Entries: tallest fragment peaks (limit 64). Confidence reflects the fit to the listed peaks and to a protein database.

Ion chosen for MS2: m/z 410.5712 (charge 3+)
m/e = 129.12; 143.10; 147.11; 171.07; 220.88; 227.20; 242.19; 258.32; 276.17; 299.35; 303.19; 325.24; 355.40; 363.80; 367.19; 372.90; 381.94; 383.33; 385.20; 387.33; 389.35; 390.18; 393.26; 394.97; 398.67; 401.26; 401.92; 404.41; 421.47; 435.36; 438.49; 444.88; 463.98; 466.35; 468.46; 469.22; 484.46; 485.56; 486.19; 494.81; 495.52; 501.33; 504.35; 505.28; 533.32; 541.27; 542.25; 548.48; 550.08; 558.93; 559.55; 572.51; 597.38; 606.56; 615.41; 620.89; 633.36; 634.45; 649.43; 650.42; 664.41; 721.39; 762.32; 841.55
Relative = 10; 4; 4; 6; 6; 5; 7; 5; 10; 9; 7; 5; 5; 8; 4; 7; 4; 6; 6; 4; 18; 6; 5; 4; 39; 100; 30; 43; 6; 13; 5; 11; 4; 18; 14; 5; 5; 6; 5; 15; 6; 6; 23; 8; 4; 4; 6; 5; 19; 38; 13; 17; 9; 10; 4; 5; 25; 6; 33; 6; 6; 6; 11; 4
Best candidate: LKILEEDLEK
Est. probability: 0.99
Modified residues: none; Theoretical neutral mass: 1228.6915 Da; Explained intensity: 35%; Cleavages seen: 9 of 9; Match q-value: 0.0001; Precursor neutral mass: 1228.692 Da
Peak labels: y9++ at 558.93, y5 at 633.36, y4 at 504.35, y9-H2O++ at 550.08, y3 at 389.35, y8++ at 494.81, b4 at 468.46, y6 at 762.32, y1-H2O at 129.12, y2 at 276.17, b5 at 597.38, b5++ at 299.35, b6++ at 363.80, y4 iso1 at 505.28, b2 at 242.19, y3 iso1 at 390.18, b7++ at 421.47, y5 iso1 at 634.45, b3 at 355.40, y7++ at 438.49, b7 at 841.55, y6++ at 381.94, y1 at 147.11

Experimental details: Species in the dataset: Bathymodiolus thermophilus and Bathymodiolus azoricus. Conditions of this sample: material: gill tissue. The digest was prepared with trypsin. The fragment scans are low resolution (about ±0.5 m/z).